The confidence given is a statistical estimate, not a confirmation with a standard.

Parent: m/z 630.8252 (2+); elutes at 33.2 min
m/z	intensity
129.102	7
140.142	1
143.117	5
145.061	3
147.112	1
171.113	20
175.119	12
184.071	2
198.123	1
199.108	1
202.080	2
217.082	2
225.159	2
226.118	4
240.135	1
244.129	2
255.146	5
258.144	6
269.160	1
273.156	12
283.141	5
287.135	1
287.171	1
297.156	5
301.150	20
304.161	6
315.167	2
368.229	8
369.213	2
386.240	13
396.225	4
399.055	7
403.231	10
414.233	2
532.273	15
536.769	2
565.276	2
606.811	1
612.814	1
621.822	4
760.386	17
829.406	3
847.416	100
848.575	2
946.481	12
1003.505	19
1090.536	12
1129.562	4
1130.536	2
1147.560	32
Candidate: IGSGVSEVEVER (secure, 99%)
Modified residues: none; Monoisotopic mass: 1259.6357 Da; Error: +0.1 ppm; Intensity explained: 85%; Stretches of unproven order: E7-V8
Interpreted peaks:
a2: 143.12
int. GS: 145.06
b2: 171.11
y1: 175.12
int. GSG-H2O: 184.07
int. GSG: 202.08
int. SE: 217.08
int. SGV-H2O: 226.12
b3-H2O: 240.14
int. SGV: 244.13
b3: 258.14
y2-NH3: 287.14
a4: 287.17
b4-H2O: 297.16
int. GSGV: 301.15
y2: 304.16
b4: 315.17
a5: 386.24
b5-H2O: 396.23
y3: 403.23
b5: 414.23
y4: 532.27
y10-H2O^2+: 536.77
y11-H2O^2+: 565.28
p-H2O^2+: 621.82
y6: 760.39
y7-H2O: 829.41
y7: 847.42
y8: 946.48
y9: 1003.51
y10: 1090.54
y11-NH3: 1130.54
y11: 1147.56

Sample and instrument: Virions purified by sucrose gradient, lysed in 0.5% SDS at 65°C, TCA precipitated, reduced with DTT, alkylated with iodoacetamide, trypsin digested; nanoLC-MS/MS on EASY-nLC 1200 with Q Exactive Plus, Mascot search. The sample: organism: Medusavirus; material: purified virus particles; extract: whole virion proteins, tryptic digest; genome: AP018495. For digestion, trypsin was used. Instrument: Q Exactive Plus.